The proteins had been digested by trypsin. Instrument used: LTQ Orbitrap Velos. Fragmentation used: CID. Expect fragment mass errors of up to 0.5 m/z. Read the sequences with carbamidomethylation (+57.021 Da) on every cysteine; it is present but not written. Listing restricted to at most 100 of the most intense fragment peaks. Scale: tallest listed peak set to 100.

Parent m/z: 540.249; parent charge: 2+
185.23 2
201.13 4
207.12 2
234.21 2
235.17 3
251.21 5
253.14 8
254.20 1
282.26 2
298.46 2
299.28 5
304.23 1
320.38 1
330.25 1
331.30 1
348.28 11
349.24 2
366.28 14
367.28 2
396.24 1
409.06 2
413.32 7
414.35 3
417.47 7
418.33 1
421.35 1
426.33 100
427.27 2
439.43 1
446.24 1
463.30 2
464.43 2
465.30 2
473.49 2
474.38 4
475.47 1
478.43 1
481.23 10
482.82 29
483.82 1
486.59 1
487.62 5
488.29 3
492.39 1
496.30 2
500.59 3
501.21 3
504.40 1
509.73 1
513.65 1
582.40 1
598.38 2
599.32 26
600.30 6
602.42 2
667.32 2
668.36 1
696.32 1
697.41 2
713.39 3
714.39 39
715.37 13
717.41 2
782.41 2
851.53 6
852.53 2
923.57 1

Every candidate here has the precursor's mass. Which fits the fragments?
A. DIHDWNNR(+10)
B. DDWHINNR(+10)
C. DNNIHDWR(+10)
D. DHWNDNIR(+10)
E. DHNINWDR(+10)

The answer is A, DIHDWNNR(+10).

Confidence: 0.99
Ion assignments: 185.23 is y1; 299.28 is y2; 413.32 is y3; 599.32 is y4; 714.39 is y5; 851.53 is y6; 426.33 is y6++; 482.82 is y7++; 366.28 is b3; 481.23 is b4; 667.32 is b5; 697.41 is y5-NH3; 348.28 is b3-H2O; 201.13 is a2; 367.28 is b3 isotope; 600.30 is y4 isotope; 668.36 is b5 isotope; 715.37 is y5 isotope; 852.53 is y6 isotope